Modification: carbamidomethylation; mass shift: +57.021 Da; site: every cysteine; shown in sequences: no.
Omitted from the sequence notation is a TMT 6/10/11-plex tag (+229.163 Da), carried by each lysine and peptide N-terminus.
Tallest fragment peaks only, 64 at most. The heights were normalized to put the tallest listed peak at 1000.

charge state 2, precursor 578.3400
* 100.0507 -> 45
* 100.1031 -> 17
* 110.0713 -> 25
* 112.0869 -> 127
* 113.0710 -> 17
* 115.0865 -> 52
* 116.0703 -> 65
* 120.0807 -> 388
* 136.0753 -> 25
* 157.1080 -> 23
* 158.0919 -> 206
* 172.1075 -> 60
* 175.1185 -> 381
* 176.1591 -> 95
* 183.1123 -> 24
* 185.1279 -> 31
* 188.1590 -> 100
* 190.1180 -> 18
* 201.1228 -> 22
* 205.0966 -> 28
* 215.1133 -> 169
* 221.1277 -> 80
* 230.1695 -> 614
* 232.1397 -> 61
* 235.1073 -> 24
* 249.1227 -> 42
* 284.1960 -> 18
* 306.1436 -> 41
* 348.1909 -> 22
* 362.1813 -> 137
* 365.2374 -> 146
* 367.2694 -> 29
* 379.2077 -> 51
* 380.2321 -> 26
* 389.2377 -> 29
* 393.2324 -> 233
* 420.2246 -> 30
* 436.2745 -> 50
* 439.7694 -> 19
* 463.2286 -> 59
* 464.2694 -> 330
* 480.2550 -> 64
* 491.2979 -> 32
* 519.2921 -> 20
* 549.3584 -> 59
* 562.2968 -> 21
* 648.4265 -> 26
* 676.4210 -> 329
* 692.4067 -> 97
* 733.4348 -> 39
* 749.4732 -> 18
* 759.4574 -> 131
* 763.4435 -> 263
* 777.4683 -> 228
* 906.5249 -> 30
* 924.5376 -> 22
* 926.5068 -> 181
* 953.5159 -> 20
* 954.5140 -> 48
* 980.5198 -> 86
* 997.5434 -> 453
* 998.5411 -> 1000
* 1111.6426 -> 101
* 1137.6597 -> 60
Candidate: YAIVTFGR (prob. 99%)
PTMs: only the fixed ones
Chemical formula: C52[13C]4H87N12[15N]O13
Error: +0.3 ppm
Bonds covered: 6 of 7
Source protein: VWFA domain-containing protein (NEMVEDRAFT_v1g207953, A7S7E3)
Protein positions: 5578-5585
Organism: Nematostella vectensis
Observed mass: 1154.665 Da
Order not shown by the fragments: I3-V4
Assigned peaks:
* 100.0507 -> 45 ?
* 100.1031 -> 17 ?
* 110.0713 -> 25 ?
* 112.0869 -> 127 immonium R-NH3
* 113.0710 -> 17 ?
* 115.0865 -> 52 ?
* 116.0703 -> 65 ?
* 120.0807 -> 388 immonium F
* 136.0753 -> 25 immonium Y
* 157.1080 -> 23 y1-H2O
* 158.0919 -> 206 y1-NH3
* 172.1075 -> 60 ?
* 175.1185 -> 381 y1
* 176.1591 -> 95 ?
* 183.1123 -> 24 VT-H2O internal
* 185.1279 -> 31 AI internal
* 188.1590 -> 100 ?
* 190.1180 -> 18 ?
* 201.1228 -> 22 VT internal
* 205.0966 -> 28 FG internal
* 215.1133 -> 169 y2-NH3
* 221.1277 -> 80 TF-CO internal
* 230.1695 -> 614 tag ion
* 232.1397 -> 61 y2
* 235.1073 -> 24 ?
* 249.1227 -> 42 TF internal
* 284.1960 -> 18 AIV internal
* 306.1436 -> 41 TFG internal
* 348.1909 -> 22 VTF internal
* 362.1813 -> 137 y3-NH3
* 365.2374 -> 146 a1
* 367.2694 -> 29 ?
* 379.2077 -> 51 y3
* 380.2321 -> 26 ?
* 389.2377 -> 29 ?
* 393.2324 -> 233 b1
* 420.2246 -> 30 ?
* 436.2745 -> 50 a2
* 439.7694 -> 19 ?
* 463.2286 -> 59 y4-NH3
* 464.2694 -> 330 b2
* 480.2550 -> 64 y4
* 491.2979 -> 32 ?
* 519.2921 -> 20 ?
* 549.3584 -> 59 a3
* 562.2968 -> 21 y5-NH3
* 648.4265 -> 26 a4
* 676.4210 -> 329 b4
* 692.4067 -> 97 y6
* 733.4348 -> 39 ?
* 749.4732 -> 18 a5
* 759.4574 -> 131 b5-H2O
* 763.4435 -> 263 y7
* 777.4683 -> 228 b5
* 906.5249 -> 30 b6-H2O
* 924.5376 -> 22 b6
* 926.5068 -> 181 ?
* 953.5159 -> 20 ?
* 954.5140 -> 48 ?
* 980.5198 -> 86 ?
* 997.5434 -> 453 ?
* 998.5411 -> 1000 ?
* 1111.6426 -> 101 ?
* 1137.6597 -> 60 ?

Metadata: The sample analysed here came from Nematostella vectensis. Experimental condition: material: decellularized mesoglea (extracellular matrix). The digestion used trypsin. MS/MS acquired on Q Exactive.